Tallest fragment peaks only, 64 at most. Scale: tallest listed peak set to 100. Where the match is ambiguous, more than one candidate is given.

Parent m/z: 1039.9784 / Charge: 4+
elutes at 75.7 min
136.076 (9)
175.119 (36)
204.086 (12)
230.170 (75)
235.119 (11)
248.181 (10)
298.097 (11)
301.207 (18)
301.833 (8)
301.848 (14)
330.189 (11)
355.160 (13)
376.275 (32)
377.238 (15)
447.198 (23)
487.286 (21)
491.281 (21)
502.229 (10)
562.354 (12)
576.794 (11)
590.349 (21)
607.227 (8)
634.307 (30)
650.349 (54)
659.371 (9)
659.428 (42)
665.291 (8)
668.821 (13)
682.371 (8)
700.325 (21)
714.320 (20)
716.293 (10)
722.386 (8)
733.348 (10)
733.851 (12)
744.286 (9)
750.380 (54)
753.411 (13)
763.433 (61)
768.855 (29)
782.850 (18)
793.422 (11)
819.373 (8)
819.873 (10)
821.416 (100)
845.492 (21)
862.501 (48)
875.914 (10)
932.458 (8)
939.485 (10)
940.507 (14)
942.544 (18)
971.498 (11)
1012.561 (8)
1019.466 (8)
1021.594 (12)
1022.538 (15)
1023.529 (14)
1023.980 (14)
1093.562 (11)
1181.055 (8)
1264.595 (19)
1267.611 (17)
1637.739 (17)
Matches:
#1 (+229.16)-FNVC(+57.02)APPHDC(+57.02)HPAGEFYLLGDENEMAWAYDRVF [highly likely]
Modifications: a TMT 6/10/11-plex tag on the N-terminus, carbamidomethylation on C4 and carbamidomethylation on C10
Chemical formula: C185[13C]4H263N46[15N]O54S3
Mass error: +7.2 ppm
Matched intensity: 41%
Cleavages seen: 9 of 32
Order not shown by the fragments: P6-H8, P12-F33
Assigned peaks:
m/z 377.238: b1
m/z 491.281: b2
m/z 590.349: b3
m/z 750.380: b4
m/z 821.416: b5
m/z 576.794: b8²⁺
m/z 1267.611: b9
m/z 634.307: b9²⁺
m/z 714.320: b10²⁺
m/z 782.850: b11²⁺
m/z 733.348: b4-NH3
m/z 562.354: a3
m/z 722.386: a4
m/z 793.422: a5
m/z 355.160: int(PAGE)
m/z 447.198: int(PPHD)
m/z 502.229: int(PAGEF)
m/z 607.227: int(PPHDC(+57.02))
m/z 665.291: int(PAGEFY)
m/z 744.286: int(PPHDC(+57.02)H)
m/z 136.076: Y immonium
m/z 230.170: intact tag

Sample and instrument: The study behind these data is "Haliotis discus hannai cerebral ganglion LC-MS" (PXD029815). Sample species: Haliotis discus hannai. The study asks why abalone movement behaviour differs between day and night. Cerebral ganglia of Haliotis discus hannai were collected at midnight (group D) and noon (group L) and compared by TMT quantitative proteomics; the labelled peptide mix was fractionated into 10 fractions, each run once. Sample details: run type: fraction series; material: cerebral ganglion; time of day: 00:00 (group D) and 12:00 (group L) mixed in TMT set. Protein cleavage by trypsin. Precursors were fragmented using HCD; instrument: LTQ FT.